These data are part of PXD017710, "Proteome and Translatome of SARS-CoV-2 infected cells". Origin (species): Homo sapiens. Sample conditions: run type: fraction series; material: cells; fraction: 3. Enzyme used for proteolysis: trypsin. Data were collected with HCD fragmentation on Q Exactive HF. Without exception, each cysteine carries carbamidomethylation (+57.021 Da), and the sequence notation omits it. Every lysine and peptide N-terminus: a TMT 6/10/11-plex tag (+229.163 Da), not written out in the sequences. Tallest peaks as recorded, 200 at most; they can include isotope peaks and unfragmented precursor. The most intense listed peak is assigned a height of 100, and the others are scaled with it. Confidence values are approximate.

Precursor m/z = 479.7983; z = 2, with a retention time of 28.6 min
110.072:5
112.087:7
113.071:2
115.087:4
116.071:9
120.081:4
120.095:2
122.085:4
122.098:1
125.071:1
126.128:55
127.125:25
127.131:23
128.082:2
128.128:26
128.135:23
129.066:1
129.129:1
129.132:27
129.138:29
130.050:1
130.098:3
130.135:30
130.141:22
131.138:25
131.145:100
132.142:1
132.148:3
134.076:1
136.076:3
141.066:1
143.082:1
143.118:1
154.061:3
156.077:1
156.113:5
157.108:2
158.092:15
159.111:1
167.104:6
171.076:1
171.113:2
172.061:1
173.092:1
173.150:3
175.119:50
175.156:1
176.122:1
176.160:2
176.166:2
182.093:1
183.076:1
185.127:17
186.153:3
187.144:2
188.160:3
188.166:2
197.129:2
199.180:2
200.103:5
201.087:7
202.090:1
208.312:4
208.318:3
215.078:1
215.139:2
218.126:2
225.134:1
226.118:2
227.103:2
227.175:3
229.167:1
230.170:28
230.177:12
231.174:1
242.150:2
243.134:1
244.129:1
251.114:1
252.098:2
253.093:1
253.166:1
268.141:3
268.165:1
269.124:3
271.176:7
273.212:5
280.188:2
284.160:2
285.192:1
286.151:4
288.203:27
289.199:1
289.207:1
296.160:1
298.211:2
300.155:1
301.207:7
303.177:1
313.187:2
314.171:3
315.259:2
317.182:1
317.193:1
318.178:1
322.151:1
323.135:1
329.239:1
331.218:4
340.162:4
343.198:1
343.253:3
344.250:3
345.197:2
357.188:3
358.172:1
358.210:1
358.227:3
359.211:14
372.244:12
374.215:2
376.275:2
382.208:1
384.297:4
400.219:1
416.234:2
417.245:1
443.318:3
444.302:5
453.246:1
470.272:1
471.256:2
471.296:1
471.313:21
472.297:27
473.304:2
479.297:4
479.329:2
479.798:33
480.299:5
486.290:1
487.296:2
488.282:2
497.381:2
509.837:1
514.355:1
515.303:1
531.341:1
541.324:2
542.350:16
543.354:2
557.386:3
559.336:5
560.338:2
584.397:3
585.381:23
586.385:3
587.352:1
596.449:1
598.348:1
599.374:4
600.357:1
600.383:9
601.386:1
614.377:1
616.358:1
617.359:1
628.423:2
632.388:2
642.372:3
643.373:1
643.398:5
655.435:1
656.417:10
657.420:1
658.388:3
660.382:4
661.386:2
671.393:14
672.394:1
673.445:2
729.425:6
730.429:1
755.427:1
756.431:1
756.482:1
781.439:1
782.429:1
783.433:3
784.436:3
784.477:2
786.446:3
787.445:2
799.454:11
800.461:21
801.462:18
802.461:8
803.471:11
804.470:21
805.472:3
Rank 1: AAVAELR (95%)
Chemical formula: C39[13C]4H76N11[15N]O12 | Monoisotopic mass: 957.5810 Da | Intensity explained: 58% | Bond coverage: 6 of 6 | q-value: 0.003
Identified fragments:
112.087 immonium R-NH3
126.128 reporter ion
127.125 reporter ion
127.131 reporter ion
128.128 reporter ion
128.135 reporter ion
129.129 reporter ion
129.132 reporter ion
129.138 reporter ion
130.135 reporter ion
130.141 reporter ion
131.138 reporter ion
131.145 reporter ion
132.142 reporter ion M+1
132.148 reporter ion M+1
157.108 y1-H2O
158.092 y1-NH3
175.119 y1
176.122 y1 M+1
230.170 whole tag
231.174 whole tag M+1
242.150 internal AVA
271.176 y2-NH3
273.212 a1
288.203 y2
289.207 y2 M+1
296.160 internal AEL-H2O
300.155 internal VAE
301.207 b1
314.171 internal AEL
344.250 a2
372.244 b2
400.219 y3-NH3
417.245 y3
443.318 a3
470.272 y4-H2O
471.256 y4-NH3
471.313 b3
479.798 p^2
480.299 p^2 M+1
488.282 y4
514.355 a4
542.350 b4
543.354 b4 M+1
587.352 y5
643.398 a5
658.388 y6
671.393 b5
672.394 b5 M+1
756.482 a6
784.477 b6